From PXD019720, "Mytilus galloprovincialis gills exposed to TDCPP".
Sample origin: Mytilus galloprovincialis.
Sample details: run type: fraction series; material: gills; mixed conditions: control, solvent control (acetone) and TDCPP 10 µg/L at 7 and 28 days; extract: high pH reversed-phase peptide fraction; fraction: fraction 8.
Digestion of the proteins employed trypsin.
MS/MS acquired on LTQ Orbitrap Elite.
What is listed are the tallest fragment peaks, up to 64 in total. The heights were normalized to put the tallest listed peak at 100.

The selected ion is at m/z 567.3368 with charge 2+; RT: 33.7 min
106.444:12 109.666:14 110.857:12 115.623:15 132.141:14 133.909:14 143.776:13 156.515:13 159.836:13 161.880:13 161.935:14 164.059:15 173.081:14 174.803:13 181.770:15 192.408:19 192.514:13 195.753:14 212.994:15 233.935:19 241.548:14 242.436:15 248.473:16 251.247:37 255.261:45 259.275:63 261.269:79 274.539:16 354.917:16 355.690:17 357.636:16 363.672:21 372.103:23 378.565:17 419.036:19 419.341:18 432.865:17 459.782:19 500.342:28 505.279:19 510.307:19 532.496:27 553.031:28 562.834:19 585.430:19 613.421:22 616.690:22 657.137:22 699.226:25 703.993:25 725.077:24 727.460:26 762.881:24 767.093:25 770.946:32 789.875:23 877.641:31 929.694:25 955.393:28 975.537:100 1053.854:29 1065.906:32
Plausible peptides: unassigned
Neutral mass: 1132.659 Da